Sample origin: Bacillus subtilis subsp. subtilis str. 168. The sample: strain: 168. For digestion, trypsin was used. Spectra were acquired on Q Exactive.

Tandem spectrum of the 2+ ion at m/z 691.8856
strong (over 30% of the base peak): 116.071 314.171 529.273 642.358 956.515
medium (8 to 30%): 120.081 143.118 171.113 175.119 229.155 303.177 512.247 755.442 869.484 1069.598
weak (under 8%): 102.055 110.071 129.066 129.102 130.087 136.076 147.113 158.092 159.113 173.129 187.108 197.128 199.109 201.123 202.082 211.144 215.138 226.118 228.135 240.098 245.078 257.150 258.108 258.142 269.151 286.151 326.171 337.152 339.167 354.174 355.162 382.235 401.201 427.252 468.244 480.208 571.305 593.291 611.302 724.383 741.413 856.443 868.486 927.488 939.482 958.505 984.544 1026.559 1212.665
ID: GIE[+14.0157]ISNLLPEQR (prob. 0.90)
Elemental formula: C60H103N17O20
Monoisotopic mass: 1381.7565 Da
Precursor mass error: +0.1 ppm
Intensity explained: 73%
From protein: Pyridoxal 5'-phosphate synthase subunit PdxS (pdxS, P37527)
Location: 277-288
Species: Bacillus subtilis
Measured neutral mass: 1381.757 Da
Order taken from the database: G1-I2, P9-E10
Peak annotations:
m/z 102.055: immonium E
m/z 143.118: a2
m/z 158.092: y1-NH3
m/z 171.113: b2
m/z 173.129: IS-CO internal
m/z 175.119: y1
m/z 201.123: IS internal
m/z 202.082: SN internal
m/z 211.144: LP internal
m/z 228.135: NL internal
m/z 229.155: IE[+14.0157]-CO internal
m/z 240.098: EQ-H2O internal
m/z 257.150: IE[+14.0157] internal
m/z 258.108: EQ internal
m/z 286.151: y2-NH3
m/z 303.177: y2
m/z 314.171: b3
m/z 337.152: PEQ-H2O internal
m/z 355.162: PEQ internal
m/z 427.252: b4
m/z 468.244: LPEQ internal
m/z 512.247: y4-NH3
m/z 529.273: y4
m/z 611.302: b6-NH3
m/z 642.358: y5
m/z 724.383: b7-NH3
m/z 741.413: b7
m/z 755.442: y6
m/z 869.484: y7
m/z 939.482: y8-NH3
m/z 956.515: y8
m/z 1069.598: y9
m/z 1212.665: y10